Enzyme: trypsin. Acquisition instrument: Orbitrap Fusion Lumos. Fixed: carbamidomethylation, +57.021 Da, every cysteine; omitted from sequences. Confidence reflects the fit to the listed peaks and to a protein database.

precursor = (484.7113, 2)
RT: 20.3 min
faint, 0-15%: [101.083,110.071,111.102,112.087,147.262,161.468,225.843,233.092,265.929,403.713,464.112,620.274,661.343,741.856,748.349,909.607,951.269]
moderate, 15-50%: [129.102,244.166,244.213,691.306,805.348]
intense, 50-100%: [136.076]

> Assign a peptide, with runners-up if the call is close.
1. YNASCEPK (99%)

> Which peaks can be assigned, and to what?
{"immonium Y": 136.076, "y1-H2O": 129.102, "y2": 244.166, "y6": 691.306, "y7": 805.348, "y5": 620.274}

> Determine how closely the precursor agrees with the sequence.
That is an error of +1.2 ppm, since the calculated m/z is 484.7107.